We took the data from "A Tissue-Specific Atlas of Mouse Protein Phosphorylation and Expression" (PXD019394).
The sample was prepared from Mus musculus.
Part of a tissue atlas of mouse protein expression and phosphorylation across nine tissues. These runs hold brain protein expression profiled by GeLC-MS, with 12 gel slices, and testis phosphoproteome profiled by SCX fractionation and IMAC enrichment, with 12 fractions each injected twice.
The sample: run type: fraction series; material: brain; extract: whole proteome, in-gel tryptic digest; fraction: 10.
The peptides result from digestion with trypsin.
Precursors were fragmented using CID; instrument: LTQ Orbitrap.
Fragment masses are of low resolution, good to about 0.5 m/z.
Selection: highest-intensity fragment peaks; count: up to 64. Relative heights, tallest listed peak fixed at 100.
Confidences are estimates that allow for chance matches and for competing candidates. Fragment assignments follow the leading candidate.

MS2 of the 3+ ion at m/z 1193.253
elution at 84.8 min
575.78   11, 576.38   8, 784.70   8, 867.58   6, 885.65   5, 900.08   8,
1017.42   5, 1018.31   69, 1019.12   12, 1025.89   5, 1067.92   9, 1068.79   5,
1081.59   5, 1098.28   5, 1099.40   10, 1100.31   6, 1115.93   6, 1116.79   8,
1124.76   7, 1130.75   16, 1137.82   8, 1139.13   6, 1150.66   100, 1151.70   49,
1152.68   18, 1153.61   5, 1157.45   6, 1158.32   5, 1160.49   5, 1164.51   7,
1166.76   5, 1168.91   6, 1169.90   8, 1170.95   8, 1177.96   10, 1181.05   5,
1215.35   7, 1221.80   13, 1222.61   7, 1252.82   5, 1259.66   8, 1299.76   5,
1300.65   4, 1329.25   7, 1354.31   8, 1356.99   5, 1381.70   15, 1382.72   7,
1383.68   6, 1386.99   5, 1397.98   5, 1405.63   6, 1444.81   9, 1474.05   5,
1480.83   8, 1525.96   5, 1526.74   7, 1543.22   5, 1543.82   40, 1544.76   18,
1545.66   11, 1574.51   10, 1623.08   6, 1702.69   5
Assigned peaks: 1150.66 y10, 575.78 y10++, 1221.80 y11 +A, 1381.70 y12 +C(+57.02), 1480.83 y13 +V, 1018.31 y19++, 1067.92 y20++ +V, 1124.76 y21++ +N, 1252.82 y24++ +NAA, 1259.66 b11, 1444.81 b13 +AN, 1543.82 b14 +V, 1099.40 b21++, 1397.98 b27++, 1151.70 y10 M+1, 1222.61 y11 M+1, 1382.72 y12 M+1, 1544.76 b14 M+1
Rank 1: C(+71.04)LGELIC(+57.02)TLNAANVPAGTEVVC(+57.02)APPTAYIDFAR
Assignment confidence: outside chance, 35%
Neutral mass: 3576.737 Da